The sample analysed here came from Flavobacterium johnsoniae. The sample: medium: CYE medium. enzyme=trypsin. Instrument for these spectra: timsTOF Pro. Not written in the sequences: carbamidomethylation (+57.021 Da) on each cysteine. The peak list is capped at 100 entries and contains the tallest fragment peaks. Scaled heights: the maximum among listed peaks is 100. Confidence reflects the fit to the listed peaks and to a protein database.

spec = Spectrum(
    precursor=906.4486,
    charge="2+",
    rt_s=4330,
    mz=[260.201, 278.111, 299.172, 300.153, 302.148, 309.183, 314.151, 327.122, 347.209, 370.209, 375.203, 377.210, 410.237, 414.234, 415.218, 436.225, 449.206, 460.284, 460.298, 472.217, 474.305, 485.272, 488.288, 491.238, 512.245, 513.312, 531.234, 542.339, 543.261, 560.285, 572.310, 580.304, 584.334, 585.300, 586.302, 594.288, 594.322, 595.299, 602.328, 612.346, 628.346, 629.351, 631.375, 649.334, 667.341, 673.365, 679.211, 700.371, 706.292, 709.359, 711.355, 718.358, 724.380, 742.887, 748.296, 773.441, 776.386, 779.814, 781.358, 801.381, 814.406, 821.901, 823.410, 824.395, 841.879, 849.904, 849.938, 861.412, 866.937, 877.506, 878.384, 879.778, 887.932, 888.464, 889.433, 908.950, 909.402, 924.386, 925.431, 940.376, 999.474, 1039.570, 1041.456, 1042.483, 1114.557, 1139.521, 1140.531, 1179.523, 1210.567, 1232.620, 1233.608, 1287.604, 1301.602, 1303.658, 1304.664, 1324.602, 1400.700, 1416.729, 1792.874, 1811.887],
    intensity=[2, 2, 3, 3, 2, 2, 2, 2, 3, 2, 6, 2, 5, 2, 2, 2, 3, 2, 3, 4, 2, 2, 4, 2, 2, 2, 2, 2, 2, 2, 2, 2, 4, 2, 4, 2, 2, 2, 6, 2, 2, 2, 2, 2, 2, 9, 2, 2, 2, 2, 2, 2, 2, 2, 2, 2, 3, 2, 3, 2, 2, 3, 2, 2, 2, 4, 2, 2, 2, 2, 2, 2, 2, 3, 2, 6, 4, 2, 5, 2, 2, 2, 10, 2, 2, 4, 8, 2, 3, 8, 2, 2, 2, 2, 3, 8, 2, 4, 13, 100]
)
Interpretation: IGFGINAVDTDDVSFNK
Reliability: secure
Calculated monoisotopic mass: 1810.8737 Da; Error: +4.9 ppm; Share of listed intensity explained: 43%; Cleavages seen: 9 of 16; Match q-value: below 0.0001; Precursor neutral mass: 1810.883 Da; Order not fixed by the main ion series: G2-G4, V8-D9, V13-K17
Fragment annotation: {"347.209": "a4+", "375.203": "b4+", "488.288": "b5+", "585.300": "b6-NH3+", "594.322": "y5+", "602.328": "b6+", "673.365": "b7+", "709.359": "y6+", "824.395": "y7+", "849.904": "y16++", "925.431": "y8+", "1139.521": "y10+", "1210.567": "y11+", "1324.602": "y12+", "1811.887": "prec+"}